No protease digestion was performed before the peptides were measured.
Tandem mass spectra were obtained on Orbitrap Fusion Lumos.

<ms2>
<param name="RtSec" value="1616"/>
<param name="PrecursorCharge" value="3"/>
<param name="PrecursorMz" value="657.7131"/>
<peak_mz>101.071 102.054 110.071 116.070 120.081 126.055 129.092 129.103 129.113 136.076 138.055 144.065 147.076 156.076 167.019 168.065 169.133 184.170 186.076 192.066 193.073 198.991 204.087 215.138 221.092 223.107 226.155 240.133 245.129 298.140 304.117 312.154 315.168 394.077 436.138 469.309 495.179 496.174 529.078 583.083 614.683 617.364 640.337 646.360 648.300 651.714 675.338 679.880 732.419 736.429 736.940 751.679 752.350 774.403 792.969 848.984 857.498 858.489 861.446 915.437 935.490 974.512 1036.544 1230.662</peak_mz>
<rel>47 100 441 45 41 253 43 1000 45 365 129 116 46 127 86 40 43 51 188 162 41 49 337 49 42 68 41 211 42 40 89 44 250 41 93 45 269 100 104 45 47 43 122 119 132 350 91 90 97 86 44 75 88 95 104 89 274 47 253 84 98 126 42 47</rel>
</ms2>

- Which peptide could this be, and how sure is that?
  EKEILKKQISVERSGGGL
Assignment confidence: very strong
Not ruled out: none close

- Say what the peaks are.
  parent-H2O+++ = 651.714, y16++ = 857.498, y9+ = 861.446, b2-H2O+ = 240.133, y10+ = 974.512, y15++ = 792.969, a1+ = 102.054, y8+ = 774.403, y7+ = 675.338, y13++ = 679.880, y16-NH3++ = 848.984, y14++ = 736.429, Imm-Q = 101.071, y12+ = 1230.662, Imm-R = 129.113

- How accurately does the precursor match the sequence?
  The calculated m/z equals 657.7126; accordingly, the error equals +0.7 ppm.